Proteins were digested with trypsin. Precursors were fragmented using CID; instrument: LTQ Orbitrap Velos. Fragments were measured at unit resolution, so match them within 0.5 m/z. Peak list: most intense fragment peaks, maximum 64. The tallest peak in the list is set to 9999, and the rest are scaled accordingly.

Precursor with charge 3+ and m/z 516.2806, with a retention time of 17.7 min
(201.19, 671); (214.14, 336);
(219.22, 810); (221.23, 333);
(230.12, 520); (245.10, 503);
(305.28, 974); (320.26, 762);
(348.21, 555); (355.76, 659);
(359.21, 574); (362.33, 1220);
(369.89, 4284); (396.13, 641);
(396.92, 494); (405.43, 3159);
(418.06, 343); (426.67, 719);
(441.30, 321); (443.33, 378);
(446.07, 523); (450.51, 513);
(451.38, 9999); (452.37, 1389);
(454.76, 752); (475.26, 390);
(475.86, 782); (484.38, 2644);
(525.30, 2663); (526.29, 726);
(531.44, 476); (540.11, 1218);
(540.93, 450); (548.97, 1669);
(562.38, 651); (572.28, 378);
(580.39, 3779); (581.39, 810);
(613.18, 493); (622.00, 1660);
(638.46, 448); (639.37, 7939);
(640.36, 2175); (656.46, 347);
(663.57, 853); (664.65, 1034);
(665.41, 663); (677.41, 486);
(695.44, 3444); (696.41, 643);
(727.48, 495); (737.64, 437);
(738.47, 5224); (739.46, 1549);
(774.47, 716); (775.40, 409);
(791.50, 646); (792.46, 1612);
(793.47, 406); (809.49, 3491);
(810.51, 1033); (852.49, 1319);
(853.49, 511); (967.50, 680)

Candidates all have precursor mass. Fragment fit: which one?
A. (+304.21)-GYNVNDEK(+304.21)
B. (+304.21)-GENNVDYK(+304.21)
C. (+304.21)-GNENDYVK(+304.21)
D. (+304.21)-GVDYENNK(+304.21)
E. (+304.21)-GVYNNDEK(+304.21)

Option A. The counts of b and y ions that match are 13 for A, 2 for B, 3 for C, 3 for D and 10 for E.

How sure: 99%
Annotated peaks: 451.38 = y1, 639.37 = b3, 738.47 = b4, 369.89 = b4^2, 580.39 = y2, 809.49 = y4, 695.44 = y3, 405.43 = y4^2, 525.30 = b2, 484.38 = b6^2, 640.36 = b3+i, 548.97 = b7^2, 792.46 = y4-NH3, 739.46 = b4+i, 452.37 = y1+i, 852.49 = b5, 362.33 = b1, 810.51 = y4+i, 581.39 = y2+i, 454.76 = y5^2, 526.29 = b2+i, 967.50 = b6, 562.38 = y2-H2O, 791.50 = y4-H2O, 696.41 = y3+i, 348.21 = y3^2, 853.49 = b5+i, 677.41 = y3-H2O, 793.47 = y4-NH3+i